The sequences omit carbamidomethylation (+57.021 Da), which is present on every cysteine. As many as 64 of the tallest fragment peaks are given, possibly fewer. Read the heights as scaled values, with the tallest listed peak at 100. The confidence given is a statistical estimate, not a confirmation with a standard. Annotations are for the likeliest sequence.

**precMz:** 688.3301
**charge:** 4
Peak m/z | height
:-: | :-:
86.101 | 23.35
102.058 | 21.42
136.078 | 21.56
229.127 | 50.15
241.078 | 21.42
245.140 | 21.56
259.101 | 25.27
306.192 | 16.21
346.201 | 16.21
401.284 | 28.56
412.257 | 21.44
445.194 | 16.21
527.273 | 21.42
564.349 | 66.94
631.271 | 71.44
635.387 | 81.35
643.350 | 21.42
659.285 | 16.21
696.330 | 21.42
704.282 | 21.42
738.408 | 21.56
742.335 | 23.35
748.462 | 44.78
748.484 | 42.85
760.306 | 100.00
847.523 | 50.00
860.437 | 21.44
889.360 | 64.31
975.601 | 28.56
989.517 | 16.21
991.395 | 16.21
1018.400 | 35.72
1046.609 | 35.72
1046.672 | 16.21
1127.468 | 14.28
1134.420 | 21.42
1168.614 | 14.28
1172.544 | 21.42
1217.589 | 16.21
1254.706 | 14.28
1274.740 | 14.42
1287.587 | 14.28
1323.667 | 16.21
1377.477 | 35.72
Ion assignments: 401.284 -> y3 +LLR, 564.349 -> y4 +Y, 635.387 -> y5 +A, 748.462 -> y6 +L, 975.601 -> y8 +QV, 1274.740 -> y11 +DLA, 631.271 -> b5, 760.306 -> b6 +E, 889.360 -> b7 +E, 1018.400 -> b8 +E, 1377.477 -> b11 +DED, 412.257 -> int LAQV, 136.078 -> immonium Y
Assignment: RSEEEEEEDEDVDLAQVLAYLLR (firm)
Mods: none
Matched intensity: 47%
Backbone bonds with an ion: 11 of 22
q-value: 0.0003
Source protein: DDB1- and CUL4-associated factor 11 (DCAF11, Q8TEB1)
Residues: 29-51
Protein's organism: Homo sapiens
Residues the ladder does not order: R1-E5, D9-D11, D13-A15, Q16-V17, L21-R23

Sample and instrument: The sample was sourced from Homo sapiens. Sample details: material: induced pluripotent stem cells; strain: 32R1-P32. Peptides were generated by digestion with trypsin. Spectra were acquired on TripleTOF 5600.